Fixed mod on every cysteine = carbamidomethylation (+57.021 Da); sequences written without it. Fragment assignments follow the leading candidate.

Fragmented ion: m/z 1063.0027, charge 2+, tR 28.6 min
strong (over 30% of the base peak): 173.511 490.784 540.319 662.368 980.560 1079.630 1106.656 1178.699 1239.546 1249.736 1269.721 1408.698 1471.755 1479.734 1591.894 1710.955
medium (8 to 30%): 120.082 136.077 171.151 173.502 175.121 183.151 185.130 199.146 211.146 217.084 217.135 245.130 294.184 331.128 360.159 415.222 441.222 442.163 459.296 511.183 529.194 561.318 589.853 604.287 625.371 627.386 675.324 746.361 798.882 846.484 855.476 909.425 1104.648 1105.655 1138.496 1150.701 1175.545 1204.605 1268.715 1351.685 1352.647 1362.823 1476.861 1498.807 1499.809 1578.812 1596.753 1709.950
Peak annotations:
120.082	immonium F
175.121	y(1)
217.084	b(2)
331.128	int. SDQ
415.222	int. EAIT
442.163	b(4)-H2O
529.194	b(5)-H2O
561.318	y(4)
662.368	y(5)
846.484	y(7)
1204.605	y(10)
1351.685	y(11)
1408.698	y(12)
1479.734	y(13)
1578.812	y(14)
Possible peptides:
#1 ESDQSVAGFNDEAITSWLR (99%)
Modifications: none; Elemental formula: C91H137N25O34; Calculated mass: 2123.9760 Da; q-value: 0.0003; Protein match: Eukaryotic translation initiation factor 3 subunit A (RPG1, P38249); Protein positions: 138-156; Taxon: Saccharomyces cerevisiae; Measured neutral mass: 2123.991 Da; Residues the ladder does not order: E1-S2, D3-S5, N10-E12, A13-I14, S16-L18

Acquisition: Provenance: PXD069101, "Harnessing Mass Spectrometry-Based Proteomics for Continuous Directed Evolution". Sample origin: Saccharomyces cerevisiae. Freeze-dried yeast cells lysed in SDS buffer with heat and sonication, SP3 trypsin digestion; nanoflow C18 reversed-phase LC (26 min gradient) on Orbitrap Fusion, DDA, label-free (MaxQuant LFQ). Experimental condition: method: nano C18 LC, Orbitrap Fusion DDA, label-free. Proteolytic enzyme: trypsin. Acquired with HCD fragmentation.